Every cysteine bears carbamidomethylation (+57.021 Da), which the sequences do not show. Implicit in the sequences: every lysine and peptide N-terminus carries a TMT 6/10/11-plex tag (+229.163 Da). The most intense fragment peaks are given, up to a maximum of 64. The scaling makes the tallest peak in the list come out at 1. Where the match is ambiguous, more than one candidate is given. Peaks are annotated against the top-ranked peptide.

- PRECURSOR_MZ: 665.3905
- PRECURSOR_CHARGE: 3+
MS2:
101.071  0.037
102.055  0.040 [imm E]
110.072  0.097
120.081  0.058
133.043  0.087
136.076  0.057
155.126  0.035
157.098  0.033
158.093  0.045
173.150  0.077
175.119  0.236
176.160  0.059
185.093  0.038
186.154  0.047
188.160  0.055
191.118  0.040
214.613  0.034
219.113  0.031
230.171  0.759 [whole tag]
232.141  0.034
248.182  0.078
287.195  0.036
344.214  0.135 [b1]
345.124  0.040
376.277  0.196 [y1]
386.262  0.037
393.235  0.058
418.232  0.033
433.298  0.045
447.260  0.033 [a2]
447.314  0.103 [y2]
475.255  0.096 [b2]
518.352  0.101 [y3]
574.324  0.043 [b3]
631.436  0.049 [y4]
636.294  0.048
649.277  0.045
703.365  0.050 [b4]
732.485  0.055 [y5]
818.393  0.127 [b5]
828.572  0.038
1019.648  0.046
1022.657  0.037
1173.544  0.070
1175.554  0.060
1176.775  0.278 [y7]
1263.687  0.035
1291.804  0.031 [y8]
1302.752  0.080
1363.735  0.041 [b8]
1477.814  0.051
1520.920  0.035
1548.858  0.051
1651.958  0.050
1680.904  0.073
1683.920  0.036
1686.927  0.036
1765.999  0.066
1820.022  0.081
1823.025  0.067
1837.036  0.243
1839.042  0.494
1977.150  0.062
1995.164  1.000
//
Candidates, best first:
1. NMVEDSKTLAAK | near certain
PTMs: only the fixed ones
Formula: C78[13C]12H155N18[15N]3O26S
Theoretical neutral mass: 1993.1486 Da
Mass error: +0.5 ppm
Share of listed intensity explained: 34%
Bond coverage: 10 of 11
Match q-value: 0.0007
Protein match: Structural maintenance of chromosomes protein 2 (SMC2, O95347)
Residues: 337-348
Species: Homo sapiens
Observed mass: 1993.150 Da
Order not fixed by the main ion series: S6-K7

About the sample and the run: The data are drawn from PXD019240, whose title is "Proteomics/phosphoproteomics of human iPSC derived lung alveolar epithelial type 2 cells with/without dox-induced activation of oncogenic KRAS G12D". The sample was obtained from Homo sapiens. Experimental condition: strain: iPSC line with NKX2-1 GFP and SFTPC tdTomato reporters; material: iPSC-derived alveolar epithelial type 2 cells; genotype: doxycycline-inducible KRAS G12D in AAVS1; extract: whole proteome; tmt mix: doxycycline vs vehicle. Cleaved with trypsin. The mass spectrometer used for acquisition was Q Exactive HF-X. Charge deconvolution was applied to those fragments whose charge was readable.